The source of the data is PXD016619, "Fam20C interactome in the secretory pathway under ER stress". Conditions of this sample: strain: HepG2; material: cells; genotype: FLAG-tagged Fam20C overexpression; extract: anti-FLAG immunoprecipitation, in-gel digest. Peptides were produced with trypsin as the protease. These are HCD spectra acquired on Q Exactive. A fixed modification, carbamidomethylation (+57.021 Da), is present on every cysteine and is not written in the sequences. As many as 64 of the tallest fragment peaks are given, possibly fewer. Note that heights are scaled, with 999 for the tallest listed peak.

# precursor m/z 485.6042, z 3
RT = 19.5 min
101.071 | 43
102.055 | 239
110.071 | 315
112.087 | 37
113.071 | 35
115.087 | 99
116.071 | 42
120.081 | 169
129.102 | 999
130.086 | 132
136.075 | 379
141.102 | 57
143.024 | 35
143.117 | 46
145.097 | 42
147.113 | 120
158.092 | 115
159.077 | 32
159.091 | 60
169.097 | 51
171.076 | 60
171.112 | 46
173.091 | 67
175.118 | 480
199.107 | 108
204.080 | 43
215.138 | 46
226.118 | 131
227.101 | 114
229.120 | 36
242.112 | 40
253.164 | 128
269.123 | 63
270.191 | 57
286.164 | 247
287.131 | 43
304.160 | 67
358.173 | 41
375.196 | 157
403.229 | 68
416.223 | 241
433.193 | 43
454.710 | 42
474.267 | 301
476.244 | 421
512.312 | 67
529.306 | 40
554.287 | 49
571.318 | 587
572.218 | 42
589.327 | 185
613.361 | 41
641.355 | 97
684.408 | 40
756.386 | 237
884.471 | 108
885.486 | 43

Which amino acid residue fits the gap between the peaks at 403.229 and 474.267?
Delta = 71.038; match: alanine (A) (residue mass 71.037).

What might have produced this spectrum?
LRLEEDKPAVER 99%

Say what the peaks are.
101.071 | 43 ?
102.055 | 239 imm(E)
110.071 | 315 ?
112.087 | 37 imm(R-NH3)
113.071 | 35 ?
115.087 | 99 ?
116.071 | 42 ?
120.081 | 169 ?
129.102 | 999 ?
130.086 | 132 ?
136.075 | 379 ?
141.102 | 57 ?
143.024 | 35 ?
143.117 | 46 ?
145.097 | 42 ?
147.113 | 120 ?
158.092 | 115 y1-NH3
159.077 | 32 ?
159.091 | 60 ?
169.097 | 51 ?
171.076 | 60 ?
171.112 | 46 ?
173.091 | 67 ?
175.118 | 480 y1
199.107 | 108 ?
204.080 | 43 ?
215.138 | 46 ?
226.118 | 131 ?
227.101 | 114 ?
229.120 | 36 y4-NH3²⁺
242.112 | 40 ?
253.164 | 128 b2-NH3
269.123 | 63 ?
270.191 | 57 b2
286.164 | 247 y5²⁺
287.131 | 43 y2-NH3
304.160 | 67 y2
358.173 | 41 ?
375.196 | 157 ?
403.229 | 68 y3
416.223 | 241 ?
433.193 | 43 ?
454.710 | 42 ?
474.267 | 301 y4
476.244 | 421 ?
512.312 | 67 b4
529.306 | 40 ?
554.287 | 49 y5-NH3
571.318 | 587 y5
572.218 | 42 ?
589.327 | 185 ?
613.361 | 41 a5
641.355 | 97 b5
684.408 | 40 ?
756.386 | 237 b6
884.471 | 108 b7
885.486 | 43 ?

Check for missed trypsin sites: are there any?
It contains 1, located after R2.

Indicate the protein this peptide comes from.
U3 small nucleolar RNA-associated protein 18 homolog (UTP18, Q9Y5J1), residues 78 to 89.